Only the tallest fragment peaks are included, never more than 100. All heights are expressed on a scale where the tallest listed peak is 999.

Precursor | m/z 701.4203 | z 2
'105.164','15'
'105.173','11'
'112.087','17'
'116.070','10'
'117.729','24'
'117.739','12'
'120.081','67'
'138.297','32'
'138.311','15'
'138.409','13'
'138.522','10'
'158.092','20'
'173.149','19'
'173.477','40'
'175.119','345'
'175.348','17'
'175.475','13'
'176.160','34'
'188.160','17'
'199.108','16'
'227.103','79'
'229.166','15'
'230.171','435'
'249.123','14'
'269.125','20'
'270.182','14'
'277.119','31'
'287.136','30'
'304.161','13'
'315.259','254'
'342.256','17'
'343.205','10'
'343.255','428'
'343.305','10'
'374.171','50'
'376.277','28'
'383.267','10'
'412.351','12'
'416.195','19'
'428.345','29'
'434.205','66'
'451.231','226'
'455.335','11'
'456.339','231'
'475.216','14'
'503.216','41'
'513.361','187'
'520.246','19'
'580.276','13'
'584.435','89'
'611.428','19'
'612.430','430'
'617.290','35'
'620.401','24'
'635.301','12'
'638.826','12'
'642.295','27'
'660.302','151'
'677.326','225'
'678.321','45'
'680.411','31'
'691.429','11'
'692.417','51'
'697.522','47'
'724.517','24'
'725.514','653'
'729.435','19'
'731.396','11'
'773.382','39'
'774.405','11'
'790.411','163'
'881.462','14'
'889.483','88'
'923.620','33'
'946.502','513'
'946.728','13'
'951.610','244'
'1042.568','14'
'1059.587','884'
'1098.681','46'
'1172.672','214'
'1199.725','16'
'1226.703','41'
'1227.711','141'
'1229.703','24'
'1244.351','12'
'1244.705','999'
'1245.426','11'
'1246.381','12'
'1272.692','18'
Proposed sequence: [TMT6plex]-ILGVLPEFER
Reliability: firm
Alternatives: nothing close
Modifications: a TMT 6/10/11-plex tag on the N-terminus; Formula: C63[13C]4H109N14[15N]O17; Cleavages seen: 9 of 9; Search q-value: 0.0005; Source protein: NTF2 domain-containing protein (CHLRE_02g092400v5, A0A2K3E1D1); Location: 436-445; Precursor neutral mass: 1400.826 Da; Order not shown by the fragments: none
What each peak is: R-NH3 immonium (112.087); F immonium (120.081); y_1-NH3 (158.092); y_1 (175.119); internal PE-CO (199.108); internal PE (227.103); tag ion (230.171); internal EF-CO (249.123); internal LGV (270.182); internal EF (277.119); y_2-NH3 (287.136); y_2 (304.161); a_1 (315.259); b_1 (343.255); internal PEF (374.171); internal LGVL (383.267); a_2 (428.345); y_3-NH3 (434.205); y_3 (451.231); b_2 (456.339); internal PEFE (503.216); b_3 (513.361); y_4 (580.276); a_4 (584.435); b_4 (612.430); y_5-NH3 (660.302); y_5 (677.326); precursor-H2O++ (692.417); a_5 (697.522); b_5 (725.514); y_6-NH3 (773.382); y_6 (790.411); y_7 (889.483); a_7 (923.620); y_8 (946.502); b_7 (951.610); y_9-NH3 (1042.568); y_9 (1059.587); b_8 (1098.681); a_9 (1199.725); b_9 (1227.711)

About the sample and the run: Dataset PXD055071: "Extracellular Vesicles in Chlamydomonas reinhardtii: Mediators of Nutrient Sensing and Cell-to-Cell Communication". Taxon: Chlamydomonas reinhardtii. The sample: material: extracellular vesicles from culture medium. For digestion, trypsin was used. Mass spectrometer Orbitrap Fusion, fragmentation HCD.